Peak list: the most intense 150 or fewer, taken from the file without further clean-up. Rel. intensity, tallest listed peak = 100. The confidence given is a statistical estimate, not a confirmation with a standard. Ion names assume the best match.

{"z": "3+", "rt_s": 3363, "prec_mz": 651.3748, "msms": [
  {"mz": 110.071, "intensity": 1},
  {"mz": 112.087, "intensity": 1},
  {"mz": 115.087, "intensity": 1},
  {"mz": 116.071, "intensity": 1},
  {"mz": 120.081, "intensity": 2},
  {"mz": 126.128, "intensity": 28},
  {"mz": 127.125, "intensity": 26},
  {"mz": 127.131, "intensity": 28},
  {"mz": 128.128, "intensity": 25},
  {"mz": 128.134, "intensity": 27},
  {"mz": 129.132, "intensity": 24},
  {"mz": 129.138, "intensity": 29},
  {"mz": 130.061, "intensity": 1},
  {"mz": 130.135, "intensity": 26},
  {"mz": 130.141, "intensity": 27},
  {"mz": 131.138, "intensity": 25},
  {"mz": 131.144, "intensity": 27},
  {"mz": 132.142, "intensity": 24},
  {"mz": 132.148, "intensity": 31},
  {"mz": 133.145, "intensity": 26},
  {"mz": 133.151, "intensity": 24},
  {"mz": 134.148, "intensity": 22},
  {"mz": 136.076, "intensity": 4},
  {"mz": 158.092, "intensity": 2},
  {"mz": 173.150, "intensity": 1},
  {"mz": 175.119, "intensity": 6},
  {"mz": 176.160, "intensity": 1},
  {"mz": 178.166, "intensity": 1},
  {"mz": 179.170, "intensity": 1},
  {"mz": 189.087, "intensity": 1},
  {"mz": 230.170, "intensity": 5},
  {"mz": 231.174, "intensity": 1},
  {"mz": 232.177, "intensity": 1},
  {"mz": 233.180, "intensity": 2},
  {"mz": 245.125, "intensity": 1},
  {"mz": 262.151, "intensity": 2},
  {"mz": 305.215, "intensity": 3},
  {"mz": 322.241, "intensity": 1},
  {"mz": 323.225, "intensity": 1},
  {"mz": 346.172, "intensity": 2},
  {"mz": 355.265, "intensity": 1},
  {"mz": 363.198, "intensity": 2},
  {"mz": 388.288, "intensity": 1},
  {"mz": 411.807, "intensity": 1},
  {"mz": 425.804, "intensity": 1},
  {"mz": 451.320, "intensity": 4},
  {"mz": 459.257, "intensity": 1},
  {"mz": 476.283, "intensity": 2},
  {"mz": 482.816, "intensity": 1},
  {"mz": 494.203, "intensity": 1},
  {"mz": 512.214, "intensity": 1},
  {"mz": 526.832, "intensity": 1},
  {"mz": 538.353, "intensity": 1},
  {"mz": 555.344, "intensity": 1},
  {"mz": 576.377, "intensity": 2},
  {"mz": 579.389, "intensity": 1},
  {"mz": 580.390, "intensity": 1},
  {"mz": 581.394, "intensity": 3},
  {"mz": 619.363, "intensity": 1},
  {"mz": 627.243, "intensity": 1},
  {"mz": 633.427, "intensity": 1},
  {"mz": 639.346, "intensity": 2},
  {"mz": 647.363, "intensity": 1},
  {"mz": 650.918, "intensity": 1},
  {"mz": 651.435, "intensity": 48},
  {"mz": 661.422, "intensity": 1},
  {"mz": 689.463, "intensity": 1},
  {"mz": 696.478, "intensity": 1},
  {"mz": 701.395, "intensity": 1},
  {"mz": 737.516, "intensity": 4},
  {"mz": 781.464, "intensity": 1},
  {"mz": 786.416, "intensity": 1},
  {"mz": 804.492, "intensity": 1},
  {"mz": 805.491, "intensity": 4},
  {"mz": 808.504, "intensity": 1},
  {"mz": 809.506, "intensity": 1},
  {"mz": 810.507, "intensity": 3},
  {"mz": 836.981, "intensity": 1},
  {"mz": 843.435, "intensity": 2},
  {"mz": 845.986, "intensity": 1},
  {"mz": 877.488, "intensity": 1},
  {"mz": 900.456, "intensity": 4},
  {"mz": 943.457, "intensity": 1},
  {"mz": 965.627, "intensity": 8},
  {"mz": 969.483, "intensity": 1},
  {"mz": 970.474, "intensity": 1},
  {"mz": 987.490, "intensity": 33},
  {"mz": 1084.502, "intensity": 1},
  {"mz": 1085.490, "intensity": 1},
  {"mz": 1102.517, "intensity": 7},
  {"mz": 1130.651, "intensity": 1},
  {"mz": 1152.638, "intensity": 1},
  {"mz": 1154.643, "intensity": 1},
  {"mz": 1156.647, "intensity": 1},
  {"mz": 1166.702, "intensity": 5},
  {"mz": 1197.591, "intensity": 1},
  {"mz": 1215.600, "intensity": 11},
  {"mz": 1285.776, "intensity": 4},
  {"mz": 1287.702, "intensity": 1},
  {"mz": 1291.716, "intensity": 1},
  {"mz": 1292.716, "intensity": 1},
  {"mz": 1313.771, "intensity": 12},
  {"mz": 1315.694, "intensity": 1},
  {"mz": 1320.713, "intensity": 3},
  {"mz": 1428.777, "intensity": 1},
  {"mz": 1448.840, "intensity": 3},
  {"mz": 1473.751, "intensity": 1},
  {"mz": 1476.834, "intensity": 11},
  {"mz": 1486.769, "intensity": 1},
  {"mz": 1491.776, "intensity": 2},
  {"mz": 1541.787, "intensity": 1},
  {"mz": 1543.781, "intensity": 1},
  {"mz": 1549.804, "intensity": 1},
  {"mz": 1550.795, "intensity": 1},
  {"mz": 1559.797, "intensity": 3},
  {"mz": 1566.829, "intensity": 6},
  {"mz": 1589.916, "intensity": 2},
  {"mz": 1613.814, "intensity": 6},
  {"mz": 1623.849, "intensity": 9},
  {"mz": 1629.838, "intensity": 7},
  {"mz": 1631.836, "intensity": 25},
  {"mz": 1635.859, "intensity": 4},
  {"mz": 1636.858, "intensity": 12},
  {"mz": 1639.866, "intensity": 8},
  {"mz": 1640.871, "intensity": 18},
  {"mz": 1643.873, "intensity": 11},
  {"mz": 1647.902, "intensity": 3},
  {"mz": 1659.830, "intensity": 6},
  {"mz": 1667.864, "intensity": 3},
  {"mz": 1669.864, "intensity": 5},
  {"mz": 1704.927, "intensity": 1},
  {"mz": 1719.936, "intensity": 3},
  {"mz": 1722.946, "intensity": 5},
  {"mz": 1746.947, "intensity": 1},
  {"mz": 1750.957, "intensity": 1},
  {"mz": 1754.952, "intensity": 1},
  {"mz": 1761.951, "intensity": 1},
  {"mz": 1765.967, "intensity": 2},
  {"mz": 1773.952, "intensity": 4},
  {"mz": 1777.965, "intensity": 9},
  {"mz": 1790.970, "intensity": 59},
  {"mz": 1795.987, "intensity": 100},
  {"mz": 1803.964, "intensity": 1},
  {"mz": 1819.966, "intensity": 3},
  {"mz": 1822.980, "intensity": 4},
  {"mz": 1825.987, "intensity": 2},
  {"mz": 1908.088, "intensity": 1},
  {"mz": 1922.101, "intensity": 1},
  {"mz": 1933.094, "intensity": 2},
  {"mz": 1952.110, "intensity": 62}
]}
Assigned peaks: 112.087 imm R-NH3, 120.081 imm F, 126.128 tag reporter, 127.125 tag reporter, 127.131 tag reporter, 128.128 tag reporter, 128.134 tag reporter, 129.132 tag reporter, 129.138 tag reporter, 130.135 tag reporter, 130.141 tag reporter, 131.138 tag reporter, 131.144 tag reporter, 132.142 tag reporter, 132.148 tag reporter, 133.145 tag reporter, 133.151 tag reporter, 134.148 tag reporter, 136.076 imm Y, 158.092 y1-NH3, 175.119 y1, 245.125 y2-NH3, 262.151 y2, 305.215 tag ion, 346.172 y3-NH3, 363.198 y3, 425.804 b2 2+, 459.257 y4-NH3, 476.283 y4, 526.832 b4 2+, 555.344 b5 2+, 639.346 y5, 737.516 b1, 786.416 y6, 836.981 b10-H2O 2+, 843.435 y7, 845.986 b10 2+, 900.456 y8, 965.627 b3, 969.483 y9-H2O, 987.490 y9, 1084.502 y10-H2O, 1085.490 y10-NH3, 1102.517 y10, 1166.702 b6, 1197.591 y11-H2O, 1215.600 y11, 1285.776 a7, 1313.771 b7, 1448.840 a8, 1476.834 b8, 1589.916 b9, 1952.110 precursor
Candidates, best first:
#1 [TMTpro]-K[TMTpro]LDSGGFYITSR (confidence 99%)
PTMs: a TMTpro tag on the N-terminus and a TMTpro tag on K1
Chemical formula: C76[13C]14H144N18[15N]4O25
Calculated mass: 1951.1024 Da
Mass error: +0.1 ppm
Protein match: Proto-oncogene tyrosine-protein kinase Src (Src, Q9WUD9)
Residues: 209-220
Organism: Rattus norvegicus
Precursor neutral mass: 1951.103 Da

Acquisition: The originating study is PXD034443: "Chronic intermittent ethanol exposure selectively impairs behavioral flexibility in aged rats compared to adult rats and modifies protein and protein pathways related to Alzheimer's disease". Sample: Rattus norvegicus. Conditions of this sample: material: hippocampus; time: young adult (8 weeks old at start); tmt mix: ethanol gavage and water gavage rats; fraction: 14. enzyme=trypsin. Run on Q Exactive HF.